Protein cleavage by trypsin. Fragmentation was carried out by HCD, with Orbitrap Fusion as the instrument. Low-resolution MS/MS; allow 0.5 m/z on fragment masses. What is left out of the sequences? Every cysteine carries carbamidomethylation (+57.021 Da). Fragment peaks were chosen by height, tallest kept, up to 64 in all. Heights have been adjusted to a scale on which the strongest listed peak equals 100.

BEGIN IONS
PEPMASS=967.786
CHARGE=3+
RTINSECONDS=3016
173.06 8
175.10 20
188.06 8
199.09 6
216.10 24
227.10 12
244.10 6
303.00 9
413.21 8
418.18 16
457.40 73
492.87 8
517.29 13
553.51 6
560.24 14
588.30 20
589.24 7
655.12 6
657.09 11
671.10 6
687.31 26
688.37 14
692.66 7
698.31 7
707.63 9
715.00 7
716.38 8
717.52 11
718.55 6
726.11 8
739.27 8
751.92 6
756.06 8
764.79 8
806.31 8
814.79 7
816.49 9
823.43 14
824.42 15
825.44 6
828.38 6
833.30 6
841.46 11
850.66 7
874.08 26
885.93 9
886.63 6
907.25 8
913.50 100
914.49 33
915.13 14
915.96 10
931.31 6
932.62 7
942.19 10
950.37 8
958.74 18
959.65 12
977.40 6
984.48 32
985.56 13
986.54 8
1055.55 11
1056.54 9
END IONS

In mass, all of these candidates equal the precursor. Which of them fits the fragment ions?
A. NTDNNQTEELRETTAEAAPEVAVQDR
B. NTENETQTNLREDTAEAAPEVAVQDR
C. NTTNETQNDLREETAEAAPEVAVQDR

Answer C: NTTNETQNDLREETAEAAPEVAVQDR. Matched b and y ions stand at 14 for A, 14 for B and 17 for C.

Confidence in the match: secure, 99%
Marked peaks: 175.10: y1; 188.06: a2; 199.09: b2-NH3; 216.10: b2; 413.21: b4-H2O; 418.18: y3; 457.40: y8^2; 492.87: y9^2; 517.29: y4; 560.24: b5; 588.30: y5; 589.24: y5 M+1; 687.31: y6; 688.37: y6 M+1; 816.49: y7; 885.93: y16^2; 913.50: y8; 914.49: y8 M+1; 915.13: b16-H2O^2; 950.37: b17-H2O^2; 984.48: y9; 985.56: y9 M+1; 1055.55: y10; 1056.54: y10 M+1